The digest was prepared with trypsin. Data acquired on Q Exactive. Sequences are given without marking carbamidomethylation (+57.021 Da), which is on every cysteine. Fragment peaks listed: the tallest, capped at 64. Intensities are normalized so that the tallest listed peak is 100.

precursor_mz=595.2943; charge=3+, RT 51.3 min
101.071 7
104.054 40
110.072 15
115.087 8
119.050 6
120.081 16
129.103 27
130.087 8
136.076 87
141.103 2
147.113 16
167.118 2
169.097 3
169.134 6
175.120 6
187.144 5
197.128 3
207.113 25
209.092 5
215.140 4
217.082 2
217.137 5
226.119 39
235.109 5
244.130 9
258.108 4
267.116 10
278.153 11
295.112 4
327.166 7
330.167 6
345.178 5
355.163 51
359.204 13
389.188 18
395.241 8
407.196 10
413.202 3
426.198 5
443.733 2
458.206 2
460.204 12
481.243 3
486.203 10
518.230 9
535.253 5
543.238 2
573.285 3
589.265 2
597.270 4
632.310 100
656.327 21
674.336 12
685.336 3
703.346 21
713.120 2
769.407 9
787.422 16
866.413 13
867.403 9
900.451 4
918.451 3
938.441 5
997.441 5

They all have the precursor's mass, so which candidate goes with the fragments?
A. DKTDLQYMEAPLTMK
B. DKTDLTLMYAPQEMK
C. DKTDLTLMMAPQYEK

Answer: B
Matched b and y ion counts: 7 for A, 15 for B and 10 for C.

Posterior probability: 0.99
Matched peaks: 632.310 y(5); 136.076 imm Y; 355.163 int PQE; 104.054 imm M; 226.119 b(2)-H2O; 129.103 y(1)-H2O; 207.113 int YA-CO; 703.346 y(6); 656.327 b(6)-H2O; 389.188 y(3)-H2O; 787.422 b(7); 147.113 y(1); 866.413 y(7); 460.204 b(4); 674.336 b(6); 278.153 y(2); 267.116 int MY-CO; 486.203 int PQEM; 407.196 y(3); 518.230 y(4)-NH3; 244.130 b(2); 769.407 b(7)-H2O; 130.087 y(1)-NH3; 327.166 b(3)-H2O; 101.071 imm Q; 330.167 int TDL; 997.441 y(8); 187.144 int LT-CO; 535.253 y(4); 235.109 int YA; 426.198 int APQE; 345.178 b(3); 215.140 int LT; 258.108 int QE; 295.112 int MY; 900.451 b(8)-H2O; 573.285 b(5); 685.336 y(6)-H2O; 197.128 int LT-H2O; 918.451 b(8); 169.097 int AP; 141.103 int AP-CO; 217.082 int TD